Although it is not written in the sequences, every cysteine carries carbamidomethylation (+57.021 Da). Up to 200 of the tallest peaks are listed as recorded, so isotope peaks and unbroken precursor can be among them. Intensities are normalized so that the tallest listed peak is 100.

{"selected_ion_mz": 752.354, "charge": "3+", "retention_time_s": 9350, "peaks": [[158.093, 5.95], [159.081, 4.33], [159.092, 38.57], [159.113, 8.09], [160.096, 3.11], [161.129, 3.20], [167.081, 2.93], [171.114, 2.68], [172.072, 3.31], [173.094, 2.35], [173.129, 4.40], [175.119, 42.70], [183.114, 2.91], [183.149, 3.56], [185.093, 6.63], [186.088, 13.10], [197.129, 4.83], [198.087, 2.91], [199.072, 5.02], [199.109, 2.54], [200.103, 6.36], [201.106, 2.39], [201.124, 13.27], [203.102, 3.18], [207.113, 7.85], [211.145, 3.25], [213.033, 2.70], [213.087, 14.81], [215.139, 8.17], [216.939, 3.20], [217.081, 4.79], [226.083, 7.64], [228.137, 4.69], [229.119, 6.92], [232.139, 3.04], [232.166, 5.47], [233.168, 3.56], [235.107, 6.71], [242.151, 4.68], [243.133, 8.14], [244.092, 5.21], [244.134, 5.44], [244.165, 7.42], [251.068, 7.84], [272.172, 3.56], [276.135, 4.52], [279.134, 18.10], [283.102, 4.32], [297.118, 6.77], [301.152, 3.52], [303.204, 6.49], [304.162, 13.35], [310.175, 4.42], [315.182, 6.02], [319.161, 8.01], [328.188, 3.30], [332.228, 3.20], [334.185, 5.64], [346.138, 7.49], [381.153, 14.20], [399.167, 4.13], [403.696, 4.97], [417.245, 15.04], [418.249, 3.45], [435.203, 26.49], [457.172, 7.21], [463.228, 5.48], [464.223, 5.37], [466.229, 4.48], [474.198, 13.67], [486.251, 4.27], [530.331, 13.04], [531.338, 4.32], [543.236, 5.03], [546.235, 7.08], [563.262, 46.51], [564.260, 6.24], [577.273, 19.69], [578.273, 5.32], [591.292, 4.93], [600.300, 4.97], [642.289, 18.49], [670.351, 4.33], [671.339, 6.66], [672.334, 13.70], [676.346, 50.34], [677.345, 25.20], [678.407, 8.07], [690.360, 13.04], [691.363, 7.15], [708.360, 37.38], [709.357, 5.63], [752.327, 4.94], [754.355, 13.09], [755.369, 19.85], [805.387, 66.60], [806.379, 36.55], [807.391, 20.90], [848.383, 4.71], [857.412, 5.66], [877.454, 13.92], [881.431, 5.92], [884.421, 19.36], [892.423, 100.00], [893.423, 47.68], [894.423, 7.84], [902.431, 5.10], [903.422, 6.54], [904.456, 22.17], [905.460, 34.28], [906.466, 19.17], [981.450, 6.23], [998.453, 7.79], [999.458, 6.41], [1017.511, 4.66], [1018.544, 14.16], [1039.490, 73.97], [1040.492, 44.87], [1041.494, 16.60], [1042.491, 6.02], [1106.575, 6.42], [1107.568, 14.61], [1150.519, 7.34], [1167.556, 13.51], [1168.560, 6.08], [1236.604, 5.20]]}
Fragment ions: 158.093 y1-NH3 | 159.092 Imm-W | 160.096 Imm-W M+1 | 175.119 y1 | 186.088 int(NA) | 199.072 int(SE-H2O) | 200.103 int(AQ) | 201.124 int(DL-CO) | 203.102 a2 | 207.113 int(FS-CO) | 213.087 b2-H2O | 215.139 int(LE-CO) | 217.081 int(SE) | 226.083 int(EN-H2O) | 229.119 int(DL) | 235.107 int(FS) | 242.151 int(IQ) | 243.133 int(LE) | 244.092 int(EN) | 276.135 int(QF) | 304.162 y2 | 315.182 int(WK) | 399.167 b3-H2O | 435.203 y3 | 546.235 y4-NH3 | 563.262 y4 | 564.260 y4 M+1 | 642.289 b5-H2O | 676.346 y5 | 677.345 y5 M+1 | 755.369 b6-H2O | 805.387 y6 | 884.421 b7-H2O | 892.423 y7 | 893.423 y7 M+1 | 894.423 y7 M+2 | 902.431 b7 | 998.453 b8-H2O | 999.458 b8-H2O M+1 | 1039.490 y8 | 1040.492 y8 M+1 | 1041.494 y8 M+2 | 1042.491 y8 M+3 | 1150.519 y9-NH3 | 1167.556 y9 | 1168.560 y9 M+1
Possible sequences:
  ETWKDLENAQFSEIQMER at M+1 [90%]
Calculated monoisotopic mass: 2253.0372 Da
Intensity explained: 57%
Cleavages seen: 10 of 17
Source protein: Thiol S-methyltransferase TMT1B (TMT1B, Q6UX53)
Location: 207-224
Species: Homo sapiens
Measured neutral mass: 2254.040 Da (M+1 peak)

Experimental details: Material from Homo sapiens was analysed. Protease for the digest: trypsin. The peptide ions were fragmented by HCD.